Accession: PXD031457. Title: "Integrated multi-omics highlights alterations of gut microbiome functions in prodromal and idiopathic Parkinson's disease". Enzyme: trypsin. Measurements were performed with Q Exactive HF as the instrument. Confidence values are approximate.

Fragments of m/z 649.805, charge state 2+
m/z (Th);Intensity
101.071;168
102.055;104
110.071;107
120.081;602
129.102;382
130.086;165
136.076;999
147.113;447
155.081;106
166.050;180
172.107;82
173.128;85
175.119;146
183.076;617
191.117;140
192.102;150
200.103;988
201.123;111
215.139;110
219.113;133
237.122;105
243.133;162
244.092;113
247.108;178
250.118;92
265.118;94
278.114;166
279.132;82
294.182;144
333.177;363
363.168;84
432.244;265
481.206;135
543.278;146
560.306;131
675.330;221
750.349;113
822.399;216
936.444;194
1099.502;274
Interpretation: AQYNFDQVGEK - confident
Elemental formula: C57H83N15O20
Bond coverage: 8 of 10
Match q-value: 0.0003
Precursor neutral mass: 1297.595 Da
Fragment matches: 136.076 (Imm-Y) | 200.103 (b2) | 183.076 (b2-17) | 120.081 (Imm-F) | 147.113 (y1) | 129.102 (y1-18) | 333.177 (y3) | 1099.502 (y9) | 432.244 (y4) | 675.330 (y6) | 822.399 (y7) | 936.444 (y8) | 101.071 (Imm-Q) | 278.114 (int. YN) | 130.086 (y1-17) | 543.278 (y5-17) | 560.306 (y5) | 244.092 (int. DQ) | 102.055 (Imm-E) | 250.118 (int. YN-28) | 363.168 (b3) | 172.107 (a2)